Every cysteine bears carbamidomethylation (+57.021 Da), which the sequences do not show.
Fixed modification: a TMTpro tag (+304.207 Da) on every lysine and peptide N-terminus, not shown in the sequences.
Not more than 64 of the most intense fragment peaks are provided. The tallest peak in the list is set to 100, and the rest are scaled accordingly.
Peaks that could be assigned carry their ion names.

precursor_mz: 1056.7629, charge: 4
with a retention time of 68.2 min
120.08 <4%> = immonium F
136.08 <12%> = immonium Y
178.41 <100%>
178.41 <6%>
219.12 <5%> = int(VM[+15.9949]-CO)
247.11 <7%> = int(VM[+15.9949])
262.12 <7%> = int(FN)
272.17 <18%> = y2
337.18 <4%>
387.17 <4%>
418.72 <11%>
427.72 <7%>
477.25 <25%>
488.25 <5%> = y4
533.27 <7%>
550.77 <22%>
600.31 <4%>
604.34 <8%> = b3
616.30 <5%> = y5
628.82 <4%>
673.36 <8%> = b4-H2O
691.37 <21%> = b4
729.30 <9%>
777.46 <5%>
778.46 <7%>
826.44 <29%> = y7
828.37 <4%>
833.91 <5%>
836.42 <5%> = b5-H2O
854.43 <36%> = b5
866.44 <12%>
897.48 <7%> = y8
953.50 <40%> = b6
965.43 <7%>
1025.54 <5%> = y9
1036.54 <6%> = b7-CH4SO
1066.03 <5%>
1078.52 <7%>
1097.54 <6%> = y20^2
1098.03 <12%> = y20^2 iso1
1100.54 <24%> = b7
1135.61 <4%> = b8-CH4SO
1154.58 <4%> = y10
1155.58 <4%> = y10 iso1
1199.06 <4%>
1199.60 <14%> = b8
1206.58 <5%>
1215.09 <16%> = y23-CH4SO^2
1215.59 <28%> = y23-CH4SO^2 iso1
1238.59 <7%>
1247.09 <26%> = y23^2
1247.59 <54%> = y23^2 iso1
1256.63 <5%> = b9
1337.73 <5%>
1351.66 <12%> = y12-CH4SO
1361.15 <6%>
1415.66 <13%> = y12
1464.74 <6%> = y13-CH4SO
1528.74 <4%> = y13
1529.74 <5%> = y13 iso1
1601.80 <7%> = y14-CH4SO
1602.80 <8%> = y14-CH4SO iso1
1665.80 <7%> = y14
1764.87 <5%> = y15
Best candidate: NANSYVM[+15.9949]VGTFNLPSDGSAVDVHINM[+15.9949]EQAPIQSEPR, probability 0.99
Formula: C174[13C]7H284N48[15N]2O62S2 | Calculated monoisotopic mass: 4223.0224 Da | Precursor error: +0.0 ppm | Matched intensity: 64% | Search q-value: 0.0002 | Protein: Large proline-rich protein BAG6 (BAG6, P46379) | Protein positions: 128-163 | Taxon: Homo sapiens | Precursor neutral mass: 4223.022 Da

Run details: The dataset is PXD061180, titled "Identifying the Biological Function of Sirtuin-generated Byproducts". The sample was sourced from Homo sapiens. Sample details: strain: HCT116; material: cell lysate; extract: soluble fraction after 48-58 °C heat gradient; multiplexed treatments: water control, O-acetyl-ADP-ribose, ADP-ribose, nicotinamide, NAD, AMP (1 mM each). The digest was prepared with trypsin. Acquisition: HCD on Orbitrap Fusion Lumos.